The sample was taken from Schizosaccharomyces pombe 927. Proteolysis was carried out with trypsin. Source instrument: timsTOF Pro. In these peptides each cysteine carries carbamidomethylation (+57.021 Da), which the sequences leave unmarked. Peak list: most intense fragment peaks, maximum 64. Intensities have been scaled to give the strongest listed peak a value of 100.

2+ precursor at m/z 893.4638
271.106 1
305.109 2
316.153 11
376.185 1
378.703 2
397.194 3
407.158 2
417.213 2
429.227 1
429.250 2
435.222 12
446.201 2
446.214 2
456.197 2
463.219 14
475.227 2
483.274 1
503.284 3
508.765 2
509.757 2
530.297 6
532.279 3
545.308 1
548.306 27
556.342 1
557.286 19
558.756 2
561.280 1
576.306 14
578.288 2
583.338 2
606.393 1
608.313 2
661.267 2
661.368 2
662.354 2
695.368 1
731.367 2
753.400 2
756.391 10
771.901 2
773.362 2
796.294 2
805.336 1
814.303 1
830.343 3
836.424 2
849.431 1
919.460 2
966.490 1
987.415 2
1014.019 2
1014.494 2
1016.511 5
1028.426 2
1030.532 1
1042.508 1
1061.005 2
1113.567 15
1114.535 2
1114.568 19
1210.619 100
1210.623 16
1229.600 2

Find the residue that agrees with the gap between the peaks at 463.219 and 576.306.
The residue matching the gap of 113.087 is leucine or isoleucine (L/I), residue mass 113.084.

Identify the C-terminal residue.
Arginine (R)

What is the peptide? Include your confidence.
LSDFLPPPYPNVEAAR [high, 99%]

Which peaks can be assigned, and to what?
y5 = 545.308, y7 = 756.391, y8 = 919.460, y9 = 1016.511, y9^2 = 508.765, y10 = 1113.567, y10^2 = 557.286, y11 = 1210.623, y12^2 = 662.354, b3 = 316.153, b4 = 463.219, b5 = 576.306, b9 = 1030.532, a4 = 435.222, a5 = 548.306, DFL internal = 376.185, y10 13C = 1114.568